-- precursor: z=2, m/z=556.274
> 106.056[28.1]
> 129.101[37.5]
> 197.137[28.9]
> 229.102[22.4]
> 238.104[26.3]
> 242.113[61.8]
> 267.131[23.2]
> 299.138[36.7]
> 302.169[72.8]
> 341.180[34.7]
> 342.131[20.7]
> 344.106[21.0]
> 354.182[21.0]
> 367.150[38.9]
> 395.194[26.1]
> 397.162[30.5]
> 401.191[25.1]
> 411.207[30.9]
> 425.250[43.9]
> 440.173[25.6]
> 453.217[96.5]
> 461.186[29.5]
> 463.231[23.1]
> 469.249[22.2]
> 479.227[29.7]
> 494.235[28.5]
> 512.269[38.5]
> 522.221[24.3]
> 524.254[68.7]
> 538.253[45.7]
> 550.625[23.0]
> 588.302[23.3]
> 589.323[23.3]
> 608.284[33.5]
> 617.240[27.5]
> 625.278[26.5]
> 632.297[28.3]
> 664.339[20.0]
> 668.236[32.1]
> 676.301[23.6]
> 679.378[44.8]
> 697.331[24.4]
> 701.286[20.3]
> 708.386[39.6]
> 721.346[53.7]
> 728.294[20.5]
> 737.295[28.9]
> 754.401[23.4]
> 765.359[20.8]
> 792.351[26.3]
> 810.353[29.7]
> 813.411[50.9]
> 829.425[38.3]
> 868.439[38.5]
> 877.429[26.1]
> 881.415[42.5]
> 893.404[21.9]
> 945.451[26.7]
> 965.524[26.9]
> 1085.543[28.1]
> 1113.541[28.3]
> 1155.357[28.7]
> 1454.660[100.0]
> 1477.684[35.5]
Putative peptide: [Acetyl]-AAGGPGAGSAAPVS
Match probability: 90%
Modified residues: acetylation on the N-terminus
Elemental formula: C46H74N14O18
Calculated monoisotopic mass: 1110.5306 Da
Cleavages seen: 5 of 13
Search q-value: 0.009
Taxon: Homo sapiens
Measured neutral mass: 1110.533 Da
Peaks accounted for:
* 453.217 = b(6)
* 302.169 = y(3)
* 524.254 = b(7)
* 242.113 = b(3)
* 813.411 = y(10)
* 299.138 = b(4)
* 792.351 = b(11)-H2O
* 588.302 = y(7)

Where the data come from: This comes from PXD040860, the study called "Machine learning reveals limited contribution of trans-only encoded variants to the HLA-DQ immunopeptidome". The sample was obtained from Homo sapiens. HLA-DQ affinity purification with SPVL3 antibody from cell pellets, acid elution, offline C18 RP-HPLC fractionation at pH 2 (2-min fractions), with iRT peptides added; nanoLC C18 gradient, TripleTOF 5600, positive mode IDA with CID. The sample: run type: fraction series; strain: IHW09090; material: HLA-homozygous B lymphoblastoid cells; medium: RPMI with 15% fetal bovine serum and sodium pyruvate; extract: HLA-DQ-bound peptides (SPVL3 antibody affinity eluate); fraction: RP-HPLC fraction 16. No protease step here; the peptides were measured undigested. The mass spectrometer used for acquisition was TripleTOF 5600.